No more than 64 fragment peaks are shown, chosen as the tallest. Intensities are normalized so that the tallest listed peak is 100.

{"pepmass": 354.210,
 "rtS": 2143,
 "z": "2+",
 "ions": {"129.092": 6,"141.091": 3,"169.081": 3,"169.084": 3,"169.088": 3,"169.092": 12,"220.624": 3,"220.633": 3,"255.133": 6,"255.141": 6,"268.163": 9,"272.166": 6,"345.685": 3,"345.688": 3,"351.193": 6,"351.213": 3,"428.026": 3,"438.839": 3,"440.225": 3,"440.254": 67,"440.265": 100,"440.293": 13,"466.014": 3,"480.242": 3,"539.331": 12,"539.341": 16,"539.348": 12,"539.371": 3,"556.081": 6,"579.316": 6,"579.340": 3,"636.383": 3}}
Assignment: APVPAPR
Match probability: 0.80
Observed mass: 706.405 Da
Labelled peaks: y4 (440.265), y4²⁺ (220.633), y5 +V (539.331), y6 +P (636.383), b3 +APV (268.163), y2-NH3 (255.141)

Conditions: The sample comes from Chlamydomonas reinhardtii. The protease used was trypsin. Spectrometer: TripleTOF 5600.